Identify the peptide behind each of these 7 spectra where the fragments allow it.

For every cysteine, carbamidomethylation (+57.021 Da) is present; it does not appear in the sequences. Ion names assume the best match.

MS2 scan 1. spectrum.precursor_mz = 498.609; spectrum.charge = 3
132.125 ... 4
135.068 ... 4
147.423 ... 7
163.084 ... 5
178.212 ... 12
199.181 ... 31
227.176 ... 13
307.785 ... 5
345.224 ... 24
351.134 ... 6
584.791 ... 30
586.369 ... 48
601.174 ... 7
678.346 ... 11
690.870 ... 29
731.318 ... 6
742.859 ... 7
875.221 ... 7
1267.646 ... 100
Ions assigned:
y3	345.224
y6	586.369
y11++	584.791
y12	1267.646
y13++	690.870
b2	227.176
b6	678.346
a2	199.181
Match: LLVQSDMVGAIIGR with a sodium ion in place of a proton (+21.982 Da) (unlocalised) (about even)

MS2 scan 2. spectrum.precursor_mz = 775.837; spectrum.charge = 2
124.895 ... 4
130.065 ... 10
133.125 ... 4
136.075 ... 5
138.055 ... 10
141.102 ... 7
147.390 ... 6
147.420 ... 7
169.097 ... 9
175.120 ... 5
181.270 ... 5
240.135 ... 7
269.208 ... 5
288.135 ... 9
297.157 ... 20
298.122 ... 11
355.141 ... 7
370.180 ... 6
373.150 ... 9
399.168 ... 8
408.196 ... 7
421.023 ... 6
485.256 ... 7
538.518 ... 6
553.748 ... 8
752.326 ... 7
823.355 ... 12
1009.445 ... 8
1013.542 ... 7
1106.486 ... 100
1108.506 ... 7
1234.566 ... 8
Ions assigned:
y1	175.120
y7	752.326
y8	823.355
y9	1009.445
y10	1106.486
y10++	553.748
y12	1234.566
b3	373.150
b2-H2O	298.122
b3-H2O	355.141
a2	288.135
internal-AP-CO	141.102
internal-AP	169.097
Match: EWGAPWASSSDSNR with an M+1 precursor (almost certain)
Calculated monoisotopic mass: 1548.6593 Da
Cleavages seen: 7 of 13
Stretches of unproven order: E1-W2, S8-N13

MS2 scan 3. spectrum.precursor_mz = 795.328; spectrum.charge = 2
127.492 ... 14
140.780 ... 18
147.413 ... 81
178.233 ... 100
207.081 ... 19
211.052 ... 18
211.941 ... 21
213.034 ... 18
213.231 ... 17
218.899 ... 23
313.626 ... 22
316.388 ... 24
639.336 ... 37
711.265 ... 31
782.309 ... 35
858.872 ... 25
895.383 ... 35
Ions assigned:
y6	711.265
y7	782.309
y8	895.383
a2	207.081
Match: M(+15.99)SGDSSIIASCSDDK with an M+1 precursor (about even)

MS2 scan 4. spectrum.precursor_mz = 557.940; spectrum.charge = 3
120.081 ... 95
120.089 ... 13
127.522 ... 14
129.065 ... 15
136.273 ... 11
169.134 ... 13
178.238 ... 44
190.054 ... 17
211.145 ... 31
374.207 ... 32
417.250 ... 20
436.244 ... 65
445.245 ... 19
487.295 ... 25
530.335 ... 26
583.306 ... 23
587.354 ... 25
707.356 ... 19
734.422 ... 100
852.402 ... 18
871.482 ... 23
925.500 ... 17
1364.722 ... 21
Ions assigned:
y5	587.354
y6	734.422
y7	871.482
y7++	436.244
y11++	707.356
immonium F	120.081
Match: EQTM(+15.99)FFHFAEVLR with an M+1 precursor (highly likely)
Calculated monoisotopic mass: 1669.7923 Da
Cleavages seen: 4 of 12
Stretches of unproven order: E1-Q2, T3-F6, A9-R13

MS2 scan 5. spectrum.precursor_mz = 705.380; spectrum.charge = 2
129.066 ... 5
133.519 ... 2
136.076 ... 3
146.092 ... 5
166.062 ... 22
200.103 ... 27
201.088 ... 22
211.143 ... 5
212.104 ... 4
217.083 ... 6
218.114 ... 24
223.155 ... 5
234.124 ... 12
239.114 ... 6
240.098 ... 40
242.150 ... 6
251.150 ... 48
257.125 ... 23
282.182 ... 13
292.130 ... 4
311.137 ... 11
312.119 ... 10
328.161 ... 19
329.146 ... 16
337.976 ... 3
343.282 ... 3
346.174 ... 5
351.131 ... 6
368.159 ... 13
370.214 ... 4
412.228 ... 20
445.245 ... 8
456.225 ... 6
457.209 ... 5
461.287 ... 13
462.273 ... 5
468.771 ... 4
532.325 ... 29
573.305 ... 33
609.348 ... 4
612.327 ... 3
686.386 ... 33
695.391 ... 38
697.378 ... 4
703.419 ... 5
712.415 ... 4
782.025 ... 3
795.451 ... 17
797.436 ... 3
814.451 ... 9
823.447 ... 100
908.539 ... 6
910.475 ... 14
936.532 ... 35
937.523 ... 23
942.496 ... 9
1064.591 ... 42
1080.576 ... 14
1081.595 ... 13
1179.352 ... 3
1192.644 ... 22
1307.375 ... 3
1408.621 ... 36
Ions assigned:
y2	218.114
y3	346.174
b2	251.150
b4	461.287
b5	532.325
b6	695.391
b7	823.447
b7++	412.228
b8	936.532
b8++	468.771
b9	1064.591
b10	1192.644
y2-H2O	200.103
y2-NH3	201.088
y3-H2O	328.161
y3-NH3	329.146
y4-NH3	457.209
a2	223.155
a7	795.451
a8	908.539
internal-PL	211.143
internal-QI	242.150
internal-QQ	257.125
internal-PLA	282.182
internal-YQ	292.130
internal-PLAY	445.245
internal-PLAYQ	573.305
internal-PLAYQI	686.386
immonium Y	136.076
Match: IHPLAYQIQQQA (almost certain)
Calculated monoisotopic mass: 1408.7463 Da
Cleavages seen: 8 of 11
Cleavage: one end was not made by the enzyme
Stretches of unproven order: I1-H2, P3-L4, Q11-A12

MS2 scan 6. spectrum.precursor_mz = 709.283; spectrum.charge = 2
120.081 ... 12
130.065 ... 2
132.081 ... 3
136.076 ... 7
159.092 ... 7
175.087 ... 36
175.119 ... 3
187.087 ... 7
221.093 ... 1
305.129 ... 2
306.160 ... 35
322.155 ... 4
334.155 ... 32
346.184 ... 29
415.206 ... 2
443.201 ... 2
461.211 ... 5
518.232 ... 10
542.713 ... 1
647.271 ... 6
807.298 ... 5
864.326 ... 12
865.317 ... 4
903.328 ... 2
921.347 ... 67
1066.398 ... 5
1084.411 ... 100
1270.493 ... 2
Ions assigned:
y1	175.119
y3	346.184
y4	461.211
y5	518.232
y6	647.271
y7	807.298
y8	864.326
y9	921.347
y10	1084.411
y10++	542.713
y11	1270.493
b2	334.155
y4-H2O	443.201
y10-H2O	1066.398
a2	306.160
internal-YG	221.093
immonium F	120.081
immonium Y	136.076
immonium W	159.092
Match: FWYGGCEGN(+0.98)GNR (almost certain)
Calculated monoisotopic mass: 1416.5517 Da
Cleavages seen: 10 of 11
Stretches of unproven order: G10-N11

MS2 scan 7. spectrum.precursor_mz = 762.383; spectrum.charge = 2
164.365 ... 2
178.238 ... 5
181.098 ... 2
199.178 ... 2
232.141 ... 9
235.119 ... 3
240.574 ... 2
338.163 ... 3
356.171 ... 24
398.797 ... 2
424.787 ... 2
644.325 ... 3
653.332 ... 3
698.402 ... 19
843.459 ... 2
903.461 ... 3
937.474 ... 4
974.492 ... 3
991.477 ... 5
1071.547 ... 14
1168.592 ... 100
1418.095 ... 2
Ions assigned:
y2	232.141
y8	903.461
y9	974.492
y10	1071.547
y11	1168.592
y12++	653.332
b3	356.171
y12-H2O++	644.325
b3-H2O	338.163
internal-HP	235.119
Match: FAHPPATVEVQN(+0.98)GR (highly likely)
Calculated monoisotopic mass: 1522.7528 Da
Cleavages seen: 6 of 13
Stretches of unproven order: F1-A2, T7-N12, G13-R14

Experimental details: The study covers Spodoptera frugiperda and Trichoplusia ni. The protease here was trypsin. Peaks come from MaxQuant's processed lists, in which most multiply charged fragments are given as 1+.